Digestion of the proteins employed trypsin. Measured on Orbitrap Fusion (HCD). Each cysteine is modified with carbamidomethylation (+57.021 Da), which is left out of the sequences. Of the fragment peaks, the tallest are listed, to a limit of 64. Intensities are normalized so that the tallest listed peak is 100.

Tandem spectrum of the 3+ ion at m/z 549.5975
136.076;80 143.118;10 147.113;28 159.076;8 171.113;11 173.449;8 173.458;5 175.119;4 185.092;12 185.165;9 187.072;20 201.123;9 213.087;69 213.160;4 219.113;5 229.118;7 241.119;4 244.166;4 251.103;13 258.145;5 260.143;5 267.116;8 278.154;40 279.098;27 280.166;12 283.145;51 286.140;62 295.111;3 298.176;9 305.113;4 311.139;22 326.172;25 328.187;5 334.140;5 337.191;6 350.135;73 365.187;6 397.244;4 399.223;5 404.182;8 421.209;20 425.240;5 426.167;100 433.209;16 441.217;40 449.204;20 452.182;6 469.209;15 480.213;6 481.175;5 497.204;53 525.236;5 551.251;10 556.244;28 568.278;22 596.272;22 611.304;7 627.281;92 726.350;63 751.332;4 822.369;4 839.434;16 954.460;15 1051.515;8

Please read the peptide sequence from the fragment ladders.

For the precursor at m/z 549.5975 in charge state 3+, the neutral mass is 1645.771 Da.

In the y series, reading runs from the C-terminus and begins at water plus a proton (19.018):
y1 147.113: +128.095 = K
y2 278.154: +131.041 = M
y3 441.217: +163.063 = Y
y4 556.244: +115.027 = D
y5 627.281: +71.037 = A
y6 726.350: +99.069 = V
y7 839.434: +113.084 = L/I
y8 954.460: +115.026 = D
y9 1051.515: +97.055 = P
Difference between MH+ and the last y ion: 595.26 = an open gap

b series, read from the N-terminus, beginning at a proton (1.007):
b2 311.139: +310.132 = possibly F + Y
b3 426.167: +115.028 = D
b4 497.204: +71.037 = A
b5 596.272: +99.068 = V

What the steps support is (310.132 Da)DAVPDLVADYMK; they leave the rest open. Each L may be isoleucine.

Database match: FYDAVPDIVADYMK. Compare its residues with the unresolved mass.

FY accounts for the 310.132 gap (calc. 310.132).
Total: 1645.770 Da calculated, 1645.771 Da from the precursor.

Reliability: firm
Ions assigned: b3 426.167, y5 627.281, Imm-Y 136.076, int YDA 350.135, int PD 213.087, y6 726.350, int DAV 286.140, b4 497.204, a2 283.145, y2 278.154, y3 441.217, y1 147.113, y4 556.244, int YD 279.098, int PDI 326.172, b5 596.272, b2 311.139, a5 568.278, int DA 187.072, int YDAV 449.204, y7 839.434, y8 954.460, a4 469.209, int YD-CO 251.103, int PD-CO 185.092, int AV 171.113, int AV-CO 143.118, int DI-CO 201.123, int IV-CO 185.165, int YM-CO 267.116, y9 1051.515, int DA-CO 159.076, int DI 229.118, int PDIVAD 611.304, y2-H2O 260.143, int VPDI 425.240, int ADYM 481.175, int DIVA 399.223, int DIV 328.187, int IV 213.160, int YM 295.111